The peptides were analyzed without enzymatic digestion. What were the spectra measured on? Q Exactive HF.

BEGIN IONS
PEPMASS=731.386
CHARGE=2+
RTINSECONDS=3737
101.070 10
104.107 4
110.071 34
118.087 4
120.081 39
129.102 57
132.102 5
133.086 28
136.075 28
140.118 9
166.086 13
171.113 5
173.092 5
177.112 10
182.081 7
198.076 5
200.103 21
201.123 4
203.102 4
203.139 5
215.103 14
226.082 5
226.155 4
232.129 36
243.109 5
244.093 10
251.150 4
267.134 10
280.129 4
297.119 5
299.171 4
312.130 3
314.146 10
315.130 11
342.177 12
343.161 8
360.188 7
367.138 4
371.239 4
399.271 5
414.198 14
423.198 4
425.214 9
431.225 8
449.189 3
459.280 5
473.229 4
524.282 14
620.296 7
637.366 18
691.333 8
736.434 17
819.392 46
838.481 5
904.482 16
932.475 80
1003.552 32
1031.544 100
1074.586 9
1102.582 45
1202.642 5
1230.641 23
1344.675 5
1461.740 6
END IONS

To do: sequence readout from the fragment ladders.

Converting the precursor at m/z 731.386 (2+) to neutral mass gives 1460.757 Da.

y series from the C-terminal end, starting value H2O + H+ (19.018):
y1 118.087: +99.069 = V
y2 232.129: +114.042 = N
y3 360.188: +128.059 = Q
y4 431.225: +71.037 = A
What is left from the last y ion to MH+: 1030.54 = a gap that this step does not resolve

The b ions, taken from the N-terminus, build up from a proton (1.007):
b? 473.229: +472.222 = a gap that this step does not resolve
b? 620.296: +147.067 = F
b? 691.333: +71.037 = A
b? 819.392: +128.059 = Q
b? 932.475: +113.083 = L/I
b? 1031.544: +99.069 = V
b? 1102.582: +71.038 = A
b? 1230.641: +128.059 = Q
b? 1344.675: +114.034 = N
Gap from the last b ion to MH+ - H2O: 99.08 = V

Result: <472.222>FAQLVAQNV, incomplete where a mass is shown. Mass does not tell L from I, so L stands for either.

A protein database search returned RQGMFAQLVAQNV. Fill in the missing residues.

472.222 = RQGM (calculated 472.222)
The peptide's calculated mass is 1460.756 Da.

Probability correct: 99%
Fragment assignments:
1031.544  b_9
932.475  b_8
819.392  b_7
1102.582  b_10
120.081  imm. F
232.129  y_2
1003.552  a_9
1230.641  b_11
200.103  int. AQ
904.482  a_8
215.103  y_2-NH3
414.198  y_4-NH3
342.177  y_3-H2O
101.070  imm. Q
314.146  int. AQN
1074.586  a_10
343.161  y_3-NH3
691.333  b_6
431.225  y_4
620.296  b_5
360.188  y_3
1202.642  a_11
243.109  int. QN
171.113  int. VA
1344.675  b_12
473.229  b_4
299.171  int. VAQ
118.087  y_1